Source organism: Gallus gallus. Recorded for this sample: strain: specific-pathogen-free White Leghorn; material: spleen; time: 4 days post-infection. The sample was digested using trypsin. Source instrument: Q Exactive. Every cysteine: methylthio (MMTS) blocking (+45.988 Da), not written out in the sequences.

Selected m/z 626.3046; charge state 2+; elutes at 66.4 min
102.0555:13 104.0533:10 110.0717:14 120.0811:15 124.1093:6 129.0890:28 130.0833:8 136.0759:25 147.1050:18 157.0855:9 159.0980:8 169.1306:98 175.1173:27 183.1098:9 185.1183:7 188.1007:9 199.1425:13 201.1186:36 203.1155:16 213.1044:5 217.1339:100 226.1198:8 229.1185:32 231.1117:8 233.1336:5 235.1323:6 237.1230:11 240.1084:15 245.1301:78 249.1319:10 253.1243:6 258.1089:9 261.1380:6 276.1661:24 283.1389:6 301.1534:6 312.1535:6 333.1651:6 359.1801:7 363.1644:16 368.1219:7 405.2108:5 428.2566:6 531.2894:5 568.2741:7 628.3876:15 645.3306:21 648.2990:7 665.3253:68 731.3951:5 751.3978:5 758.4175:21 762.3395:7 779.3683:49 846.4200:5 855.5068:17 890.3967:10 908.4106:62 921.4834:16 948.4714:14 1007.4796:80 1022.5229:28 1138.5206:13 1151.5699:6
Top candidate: LMVENPYETR
Confidence: 99%
Mods: none
Calculated mass: 1250.5965 Da
Precursor mass error: -1.5 ppm
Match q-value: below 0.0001
Precursor neutral mass: 1250.595 Da
Order not shown by the fragments: none
Identified fragments: 175.1173 y_1 | 276.1661 y_2 | 405.2108 y_3 | 568.2741 y_4 | 665.3253 y_5 | 333.1651 y_5++ | 779.3683 y_6 | 908.4106 y_7 | 1007.4796 y_8 | 1138.5206 y_9 | 245.1301 b_2 | 648.2990 y_5-NH3 | 762.3395 y_6-NH3 | 890.3967 y_7-H2O | 217.1339 a_2 | 102.0555 E immonium | 104.0533 M immonium | 136.0759 Y immonium
Probably mixed in: VETYLNENLR, 2+, precursor 625.82. Ions: 229.1185 b_2 | 531.2894 y_4 | 645.3306 y_5 | 758.4175 y_6 | 921.4834 y_7 | 1022.5229 y_8 | 1151.5699 y_9